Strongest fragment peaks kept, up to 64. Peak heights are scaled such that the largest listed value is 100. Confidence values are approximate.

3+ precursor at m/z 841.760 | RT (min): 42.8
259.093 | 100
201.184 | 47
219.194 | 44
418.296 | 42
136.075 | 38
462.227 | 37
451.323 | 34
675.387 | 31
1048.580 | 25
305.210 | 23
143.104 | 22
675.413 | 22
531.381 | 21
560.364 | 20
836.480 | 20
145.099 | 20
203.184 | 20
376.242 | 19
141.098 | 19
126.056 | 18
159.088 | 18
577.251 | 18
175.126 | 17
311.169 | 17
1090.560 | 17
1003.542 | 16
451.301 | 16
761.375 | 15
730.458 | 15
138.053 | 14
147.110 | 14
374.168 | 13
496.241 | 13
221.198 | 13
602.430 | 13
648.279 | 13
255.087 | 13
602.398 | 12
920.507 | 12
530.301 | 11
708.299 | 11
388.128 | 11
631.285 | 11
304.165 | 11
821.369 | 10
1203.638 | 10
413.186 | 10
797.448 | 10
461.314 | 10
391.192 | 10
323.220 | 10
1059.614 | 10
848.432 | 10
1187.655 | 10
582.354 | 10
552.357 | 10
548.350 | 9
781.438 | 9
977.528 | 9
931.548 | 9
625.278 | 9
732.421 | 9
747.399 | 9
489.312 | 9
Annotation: 136.075 immonium Y, 305.210 tag ion, 376.242 b1, 451.323 y1, 560.364 b3, 675.387 b4, 836.480 y4, 931.548 y5-H2O, 1048.580 b7
Proposed peptide: [+304.2054]-ALADPFEYEAYIEQQK[+304.2054]
Estimated confidence: highly likely, 90%
PTMs: an iTRAQ 8-plex tag on the N-terminus and an iTRAQ 8-plex tag on K16
Share of listed intensity explained: 19%
Measured neutral mass: 2522.258 Da
Order taken from the database: L2-A3, P5-E7, Y8-I12, E13-Q15

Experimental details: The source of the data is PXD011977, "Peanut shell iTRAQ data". Organism: Arachis hypogaea. The sample: run type: fraction series; material: shell; extract: high-pH reversed-phase peptide fraction; itraq channels: mixed treatment conditions. The proteins underwent trypsin digestion. The spectra were recorded on TripleTOF 5600.